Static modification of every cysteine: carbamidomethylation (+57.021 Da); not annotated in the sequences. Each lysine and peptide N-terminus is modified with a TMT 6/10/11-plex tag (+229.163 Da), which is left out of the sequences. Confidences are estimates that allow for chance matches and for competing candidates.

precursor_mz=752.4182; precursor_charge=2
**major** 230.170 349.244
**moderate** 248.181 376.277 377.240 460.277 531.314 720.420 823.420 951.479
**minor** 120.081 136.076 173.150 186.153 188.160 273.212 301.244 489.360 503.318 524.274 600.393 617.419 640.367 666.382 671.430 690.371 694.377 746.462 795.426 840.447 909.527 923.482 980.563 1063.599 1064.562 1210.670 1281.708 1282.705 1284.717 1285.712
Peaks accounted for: 120.08 [immonium F], 136.08 [immonium Y], 230.17 [whole tag], 349.24 [a1], 376.28 [y1], 377.24 [b1], 460.28 [b2-CH4SO], 489.36 [y2], 524.27 [b2], 531.31 [b3-CH4SO], 600.39 [y3-NH3], 617.42 [y3], 694.38 [b4-CH4SO], 720.42 [precursor-CH4SO²⁺], 746.46 [y4], 823.42 [b5-CH4SO], 909.53 [y5], 951.48 [b6-CH4SO], 980.56 [y6], 1063.60 [y7-CH4SO], 1064.56 [b7-CH4SO]
Putative peptide: FM(ox)AYEQIK
Assignment confidence: 99%
Modifications: oxidation on M2; Mass error: +0.6 ppm; Intensity explained: 75%; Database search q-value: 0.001; Source protein: Mitochondrial adenyl nucleotide antiporter SLC25A23 (Slc25a23, M0R4V4); Residues: 259-266; Neutral mass: 1502.822 Da

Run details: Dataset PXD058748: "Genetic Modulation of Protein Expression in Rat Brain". Sample source (organism): Rattus norvegicus. Sample details: material: whole brain. Cleavage enzyme: trypsin. The measurements used Orbitrap Fusion as the mass spectrometer and HCD for fragmentation.